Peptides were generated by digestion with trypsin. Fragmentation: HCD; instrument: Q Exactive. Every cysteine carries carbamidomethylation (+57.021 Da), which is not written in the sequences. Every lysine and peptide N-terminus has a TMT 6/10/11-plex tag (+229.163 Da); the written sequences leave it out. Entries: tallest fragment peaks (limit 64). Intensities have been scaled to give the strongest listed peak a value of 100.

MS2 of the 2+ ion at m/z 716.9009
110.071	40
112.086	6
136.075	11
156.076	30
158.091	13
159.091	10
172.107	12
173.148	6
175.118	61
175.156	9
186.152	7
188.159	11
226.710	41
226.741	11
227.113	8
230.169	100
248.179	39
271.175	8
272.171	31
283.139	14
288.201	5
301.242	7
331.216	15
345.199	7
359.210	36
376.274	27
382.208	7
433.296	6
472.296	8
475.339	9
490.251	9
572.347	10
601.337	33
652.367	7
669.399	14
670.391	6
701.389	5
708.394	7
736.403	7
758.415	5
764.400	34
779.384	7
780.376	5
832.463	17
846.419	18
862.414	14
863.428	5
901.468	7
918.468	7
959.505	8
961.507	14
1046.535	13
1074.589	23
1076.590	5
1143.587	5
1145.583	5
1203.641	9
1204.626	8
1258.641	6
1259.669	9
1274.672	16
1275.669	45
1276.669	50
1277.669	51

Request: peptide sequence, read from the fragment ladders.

The precursor at m/z 716.9009, charge 2+, has a neutral mass of 1431.787 Da.

y series, C-terminal end first, starting from the mass of water plus a proton (19.018):
y1 175.118: +156.100 = R
y2 288.201: +113.083 = L/I
y? 572.347: +284.146 = tentatively F + H, or Q + R, order unknown
y? 669.399: +97.052 = P
y? 832.463: +163.064 = Y
y? 961.507: +129.044 = E
y? 1074.589: +113.082 = L/I
Last y ion to whole peptide (MH+): 358.21 = E with the terminal +229.16

The b ladder begins at 1.007 (a proton) and is read from the N-terminus:
b1 359.210: +358.203 = E with the terminal +229.16
b2 472.296: +113.086 = L/I
b3 601.337: +129.041 = E
b4 764.400: +163.063 = Y
b6 918.468: +154.068 = tentatively G + P, order unknown
b7 1046.535: +128.067 = Q
b8 1145.583: +99.048 = V
Going from the last b ion to the whole peptide (MH+ minus water): 269.20 = tentatively L/I + R, order unknown

The complement of y 572.347 lies 57.01 from b 918.468: G

Peptide match EIEYPGQVLR; calc. mass 1431.792 Da. The steps do not tell L from I, so the letters chosen there are not shown by the ladders.

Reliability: almost certain
Interpreted peaks:
- 112.09: Imm-R-NH3
- 136.08: Imm-Y
- 158.09: y(1)-NH3
- 175.12: y(1)
- 230.17: cleaved tag
- 271.18: y(2)-NH3
- 283.14: PGQ internal
- 288.20: y(2)
- 331.22: a(1)
- 359.21: b(1)
- 382.21: PGQV internal
- 472.30: b(2)
- 572.35: y(5)
- 601.34: b(3)
- 652.37: y(6)-NH3
- 669.40: y(6)
- 670.39: y(6) isotope
- 708.39: parent-NH3²⁺
- 736.40: a(4)
- 764.40: b(4)
- 832.46: y(7)
- 918.47: b(6)
- 961.51: y(8)
- 1046.54: b(7)
- 1074.59: y(9)
- 1145.58: b(8)